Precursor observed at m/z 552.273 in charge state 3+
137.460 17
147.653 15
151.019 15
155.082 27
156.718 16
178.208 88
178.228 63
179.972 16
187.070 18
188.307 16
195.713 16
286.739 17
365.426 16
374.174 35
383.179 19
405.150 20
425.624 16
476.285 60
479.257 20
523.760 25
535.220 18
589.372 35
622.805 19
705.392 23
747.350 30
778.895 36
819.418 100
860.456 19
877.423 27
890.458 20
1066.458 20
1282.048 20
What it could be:
#1 KSNFSNSADDIK(gg)SK	toss-up, 45%
#2 KSNFSNSADDIKSK(gg)	toss-up, 40%
Positional isomers that this scan does not fully resolve.
Taxon: Homo sapiens
Precursor neutral mass: 1653.797 Da
Interpreted peaks, assuming the first: b7-H2O²⁺ (374.174); b7²⁺ (383.179); y3 (476.285); y4 (589.372); b7-H2O (747.350); y6 (819.418); y7 (890.458); b10 (1066.458)

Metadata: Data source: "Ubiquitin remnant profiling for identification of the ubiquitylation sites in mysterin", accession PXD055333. Taxon: Homo sapiens. Conditions of this sample: strain: HEK293T; material: cells; genotype: mysterin ATPase mutant (K2426A/K2775A) overexpression; extract: K-ε-GG ubiquitin remnant peptide enrichment. Enzyme: trypsin. Spectra from Orbitrap Fusion Lumos, fragmentation method HCD.